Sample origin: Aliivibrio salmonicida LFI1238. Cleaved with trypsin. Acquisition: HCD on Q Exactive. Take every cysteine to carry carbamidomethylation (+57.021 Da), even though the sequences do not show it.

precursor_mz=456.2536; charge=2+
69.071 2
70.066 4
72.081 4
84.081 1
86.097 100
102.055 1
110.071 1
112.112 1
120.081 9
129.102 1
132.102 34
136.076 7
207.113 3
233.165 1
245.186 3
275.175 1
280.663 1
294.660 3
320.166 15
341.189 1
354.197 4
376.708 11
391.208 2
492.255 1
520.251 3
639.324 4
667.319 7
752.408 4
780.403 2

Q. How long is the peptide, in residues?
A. It has 7 residues.

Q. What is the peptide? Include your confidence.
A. AYREFLI - very high, 98%

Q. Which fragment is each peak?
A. {"86.097": "imm L/I", "102.055": "imm E", "120.081": "imm F", "132.102": "y(1)", "136.076": "imm Y", "207.113": "a(2)", "245.186": "y(2)", "391.208": "b(3)", "492.255": "a(4)", "520.251": "b(4)", "639.324": "a(5)", "667.319": "b(5)", "752.408": "a(6)", "780.403": "b(6)"}

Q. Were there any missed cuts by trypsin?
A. Yes, 1; the enzyme did not cut after R3.

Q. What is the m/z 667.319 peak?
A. The ion at m/z 667.319 is b(5), corresponding to the first 5 residues (AYREF), charge 1+.